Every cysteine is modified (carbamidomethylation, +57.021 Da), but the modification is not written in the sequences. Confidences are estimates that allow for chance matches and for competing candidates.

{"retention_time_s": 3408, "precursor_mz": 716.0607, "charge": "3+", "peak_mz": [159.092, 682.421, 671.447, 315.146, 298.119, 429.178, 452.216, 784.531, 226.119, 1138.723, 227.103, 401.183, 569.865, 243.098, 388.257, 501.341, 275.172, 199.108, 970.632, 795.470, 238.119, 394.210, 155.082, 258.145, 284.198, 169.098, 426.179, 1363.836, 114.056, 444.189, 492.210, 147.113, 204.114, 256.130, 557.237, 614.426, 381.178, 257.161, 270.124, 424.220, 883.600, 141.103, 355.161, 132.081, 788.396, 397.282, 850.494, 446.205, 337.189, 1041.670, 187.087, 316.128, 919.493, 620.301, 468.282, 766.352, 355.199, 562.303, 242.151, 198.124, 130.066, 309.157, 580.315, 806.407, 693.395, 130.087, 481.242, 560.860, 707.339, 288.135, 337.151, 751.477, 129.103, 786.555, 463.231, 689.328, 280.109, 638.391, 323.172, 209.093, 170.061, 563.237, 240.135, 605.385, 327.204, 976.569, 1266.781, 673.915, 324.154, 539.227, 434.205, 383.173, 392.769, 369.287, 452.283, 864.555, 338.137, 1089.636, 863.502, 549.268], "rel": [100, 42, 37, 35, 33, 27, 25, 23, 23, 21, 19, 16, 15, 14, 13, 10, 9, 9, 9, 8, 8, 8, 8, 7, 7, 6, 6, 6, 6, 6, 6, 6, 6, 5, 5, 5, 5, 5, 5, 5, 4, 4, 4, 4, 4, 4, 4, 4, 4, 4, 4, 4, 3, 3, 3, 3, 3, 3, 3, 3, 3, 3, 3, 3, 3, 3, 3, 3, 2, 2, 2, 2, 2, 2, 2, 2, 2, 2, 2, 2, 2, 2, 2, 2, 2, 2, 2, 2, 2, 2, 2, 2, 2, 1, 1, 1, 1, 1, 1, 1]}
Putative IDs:
1) (+42.01)-AEWQPEPGAPASVLGLLLQK [99%]
PTMs: acetylation on the N-terminus; Molecular formula: C99H156N24O29; Theoretical neutral mass: 2145.1470 Da; Precursor error: +6.2 ppm; Bonds covered: 18 of 19; Precursor neutral mass: 2145.160 Da; Order taken from the database: P5-E6
Annotation: 114.056 b1, 129.103 y1-H2O, 130.087 y1-NH3, 141.103 internal AP-CO, 147.113 y1, 155.082 internal PG, 159.092 immonium W, 169.098 internal AP, 198.124 internal QP-CO, 199.108 internal PE-CO, 209.093 internal PE-H2O, 226.119 internal QP, 227.103 internal PE, 238.119 internal PAS-H2O, 240.135 internal APA, 242.151 internal LQ, 243.098 b2, 256.130 internal PAS, 257.161 y2-H2O, 258.145 y2-NH3, 275.172 y2, 284.198 internal LGL, 288.135 internal EW-CO, 298.119 internal EW-H2O, 315.146 internal WQ, 316.128 internal EW, 323.172 internal PGAP, 324.154 internal PEP, 337.151 internal QPE-H2O, 355.161 internal QPE, 355.199 internal PASV, 381.178 internal PEPG, 388.257 y3, 392.769 y7++, 394.210 internal PGAPA, 397.282 internal LGLL, 401.183 a3, 426.179 internal EWQ-H2O, 429.178 b3, 444.189 internal EWQ, 452.216 internal QPEP, 468.282 internal PASVL, 481.242 internal PGAPAS, 501.341 y4, 539.227 b4-H2O, 549.268 internal PEPGAP, 557.237 b4, 560.860 y11-H2O++, 569.865 y11++, 605.385 y12++, 614.426 y5, 671.447 y6, 682.421 y14++, 784.531 y7, 795.470 y16++, 850.494 y17-H2O++, 883.600 y8, 970.632 y9, 1041.670 y10, 1138.723 y11, 1266.781 y13, 1363.836 y14

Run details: The sample was taken from Homo sapiens. Ions fragmented via HCD.